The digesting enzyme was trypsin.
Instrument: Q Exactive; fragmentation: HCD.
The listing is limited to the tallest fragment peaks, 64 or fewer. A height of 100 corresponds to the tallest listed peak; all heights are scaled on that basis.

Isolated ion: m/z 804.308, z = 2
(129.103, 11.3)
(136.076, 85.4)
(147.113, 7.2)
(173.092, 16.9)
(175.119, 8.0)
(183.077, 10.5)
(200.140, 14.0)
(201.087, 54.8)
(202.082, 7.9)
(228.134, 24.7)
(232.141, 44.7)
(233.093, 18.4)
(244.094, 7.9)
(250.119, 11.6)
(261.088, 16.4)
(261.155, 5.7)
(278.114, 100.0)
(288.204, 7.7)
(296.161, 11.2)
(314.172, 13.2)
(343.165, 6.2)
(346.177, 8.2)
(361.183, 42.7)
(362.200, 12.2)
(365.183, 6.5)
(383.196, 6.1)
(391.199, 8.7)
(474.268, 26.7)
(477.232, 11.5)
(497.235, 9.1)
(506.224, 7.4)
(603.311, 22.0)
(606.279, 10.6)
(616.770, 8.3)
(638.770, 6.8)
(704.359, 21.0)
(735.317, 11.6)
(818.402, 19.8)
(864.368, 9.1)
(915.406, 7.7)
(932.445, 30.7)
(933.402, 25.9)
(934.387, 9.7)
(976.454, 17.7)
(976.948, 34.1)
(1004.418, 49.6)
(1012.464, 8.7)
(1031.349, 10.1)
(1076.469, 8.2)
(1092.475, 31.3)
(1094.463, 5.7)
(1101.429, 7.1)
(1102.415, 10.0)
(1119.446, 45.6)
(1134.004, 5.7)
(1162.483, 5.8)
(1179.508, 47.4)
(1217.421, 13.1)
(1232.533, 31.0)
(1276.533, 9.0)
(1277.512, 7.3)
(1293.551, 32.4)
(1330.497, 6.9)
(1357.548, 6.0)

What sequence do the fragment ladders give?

Converting the precursor at m/z 804.308 (2+) to neutral mass gives 1606.601 Da.

Series: y; read from: C-terminus; start: water plus a proton (19.018):
y1 147.113: +128.095 = K
y2 261.155: +114.042 = N
y3 362.200: +101.045 = T
y4 477.232: +115.032 = D
y5 606.279: +129.047 = E
y6 735.317: +129.038 = E
y7 864.368: +129.051 = E
y8 1031.349: +166.981 = S(+79.97)
y ion 1217.421: +186.072 = perhaps W, or A + D, or E + G (order unknown)
y ion 1330.497: +113.076 = L/I
Between the last y ion and the whole peptide (MH+): 277.11 = perhaps N + Y (order unknown)

b series, read from the N-terminus, beginning at a proton (1.007):
b2 278.114: +277.107 = perhaps N + Y (order unknown)
b3 391.199: +113.085 = L/I
b4 506.224: +115.025 = D

From b 506.224, y 1031.349 and the neutral mass: 71.04 = A

What the steps support is <gap 277.107>LDAS[Phospho]EEEDTNK; they leave the rest open. Read L as L or I.

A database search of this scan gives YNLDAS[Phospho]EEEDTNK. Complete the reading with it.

YN weighs 277.106, for the gap of 277.107.
The whole peptide comes to 1606.604 Da, against 1606.601 measured.

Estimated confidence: 0.98
Labelled peaks: 129.103 is y1-H2O | 136.076 is immonium Y | 147.113 is y1 | 250.119 is a2 | 261.088 is b2-NH3 | 261.155 is y2 | 278.114 is b2 | 362.200 is y3 | 391.199 is b3 | 477.232 is y4 | 506.224 is b4 | 606.279 is y5 | 616.770 is y11-H3PO4²⁺ | 735.317 is y6 | 864.368 is y7 | 1004.418 is y9-H3PO4 | 1031.349 is y8 | 1119.446 is y10-H3PO4 | 1217.421 is y10 | 1232.533 is y11-H3PO4 | 1330.497 is y11